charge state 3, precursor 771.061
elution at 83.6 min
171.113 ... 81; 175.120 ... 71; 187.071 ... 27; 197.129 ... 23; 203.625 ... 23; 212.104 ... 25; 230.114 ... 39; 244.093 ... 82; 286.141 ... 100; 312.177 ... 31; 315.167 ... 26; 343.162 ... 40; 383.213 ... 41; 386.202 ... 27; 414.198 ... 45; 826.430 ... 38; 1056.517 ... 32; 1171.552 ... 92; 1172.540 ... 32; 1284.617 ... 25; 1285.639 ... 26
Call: VADAGVIATTQLDTEGSWLAHR, good
Mods: none | Calculated mass: 2310.1604 Da | Share of listed intensity explained: 86% | Cleavages seen: 10 of 21 | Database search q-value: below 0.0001 | Observed mass: 2310.161 Da
Annotation:
171.113 ... 81 <b2>; 175.120 ... 71 <y1>; 187.071 ... 27 <int AD>; 197.129 ... 23 <none>; 203.625 ... 23 <none>; 212.104 ... 25 <int TQ-H2O>; 230.114 ... 39 <int TQ>; 244.093 ... 82 <int DAG>; 286.141 ... 100 <b3>; 312.177 ... 31 <y2>; 315.167 ... 26 <none>; 343.162 ... 40 <int DAGV>; 383.213 ... 41 <y3>; 386.202 ... 27 <a5>; 414.198 ... 45 <b5>; 826.430 ... 38 <y7>; 1056.517 ... 32 <y9>; 1171.552 ... 92 <y10>; 1172.540 ... 32 <none>; 1284.617 ... 25 <y11>; 1285.639 ... 26 <none>

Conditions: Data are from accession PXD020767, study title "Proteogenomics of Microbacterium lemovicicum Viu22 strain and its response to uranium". Source species: Microbacterium sp. LEw-1055. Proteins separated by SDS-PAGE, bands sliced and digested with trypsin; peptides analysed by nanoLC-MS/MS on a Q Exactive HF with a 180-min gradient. Recorded for this sample: strain: Viu22. The proteins were cleaved with trypsin. Instrument used: Q Exactive HF.